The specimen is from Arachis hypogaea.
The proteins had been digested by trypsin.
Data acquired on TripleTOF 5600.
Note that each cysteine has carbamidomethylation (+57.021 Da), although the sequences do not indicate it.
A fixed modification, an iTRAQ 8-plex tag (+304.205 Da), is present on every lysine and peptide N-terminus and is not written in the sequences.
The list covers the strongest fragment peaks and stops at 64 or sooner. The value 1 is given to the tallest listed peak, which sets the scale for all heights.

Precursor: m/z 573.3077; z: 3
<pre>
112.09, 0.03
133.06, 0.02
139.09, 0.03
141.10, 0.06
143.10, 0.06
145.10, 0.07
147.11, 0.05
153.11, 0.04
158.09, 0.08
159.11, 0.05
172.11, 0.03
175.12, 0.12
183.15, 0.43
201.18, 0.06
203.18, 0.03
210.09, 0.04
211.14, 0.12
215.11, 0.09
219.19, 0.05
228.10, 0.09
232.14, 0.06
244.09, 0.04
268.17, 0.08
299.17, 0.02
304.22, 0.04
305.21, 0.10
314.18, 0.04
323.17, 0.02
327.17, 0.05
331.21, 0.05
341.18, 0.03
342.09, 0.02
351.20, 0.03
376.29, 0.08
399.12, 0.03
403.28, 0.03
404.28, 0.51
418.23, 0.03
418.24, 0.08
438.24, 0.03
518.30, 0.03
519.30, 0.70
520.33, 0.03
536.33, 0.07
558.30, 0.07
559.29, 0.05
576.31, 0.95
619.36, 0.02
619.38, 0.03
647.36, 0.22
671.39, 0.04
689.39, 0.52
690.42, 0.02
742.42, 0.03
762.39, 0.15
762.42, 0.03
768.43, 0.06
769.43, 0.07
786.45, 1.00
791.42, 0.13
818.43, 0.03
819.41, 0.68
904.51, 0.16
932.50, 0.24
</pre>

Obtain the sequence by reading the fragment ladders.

Precursor neutral mass is 1716.901 Da (m/z 573.3077, charge state 3+).

y series, read from the C-terminus, starting from water plus a proton (19.018):
y1 175.12: +156.10 = R
y2 232.14: +57.02 = G
y3 331.21: +99.07 = V
y4 418.24: +87.03 = S
y6 576.31: +158.07 = a mass that would fit A + S, or G + T
y7 689.39: +113.08 = L/I
y8 786.45: +97.06 = P
Going from the last y ion to the whole peptide (MH+): 931.46 = an unread stretch

Starting from a proton (1.007), the b series reads from the N-terminus:
b1 404.28: +403.27 = V with the terminal +304.21
b2 519.30: +115.02 = D
b3 647.36: +128.06 = Q
b4 762.39: +115.03 = perhaps D
b5 819.41: +57.02 = G
b6 932.50: +113.09 = L/I

Partial sequence: VDQ<gap 115.03>GLPL<gap 158.07>SVGR. Any L could be I.

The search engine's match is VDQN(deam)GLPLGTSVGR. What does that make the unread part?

N(deam) accounts for the 115.03 gap (calc. 115.027).
GT accounts for the 158.07 gap (calc. 158.069).
The peptide's calculated mass is 1716.931 Da.

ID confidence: 0.99
Peak assignments: y8 at 786.45, y6 at 576.31, b2 at 519.30, b5 at 819.41, y7 at 689.39, b1 at 404.28, int(LP-CO) at 183.15, b6 at 932.50, b3 at 647.36, a6 at 904.51, b4 at 762.39, a5 at 791.42, int(LP) at 211.14, y1 at 175.12, intact tag at 305.21, y2-NH3 at 215.11, y4 at 418.24, a1 at 376.29, y1-NH3 at 158.09, int(GLP) at 268.17, y6-H2O at 558.30, y8-NH3 at 769.43, y8-H2O at 768.43, y2 at 232.14, y6-NH3 at 559.29, y3 at 331.21, y3-NH3 at 314.18, int(DQ) at 244.09, y7-H2O at 671.39, a3 at 619.38, imm R-NH3 at 112.09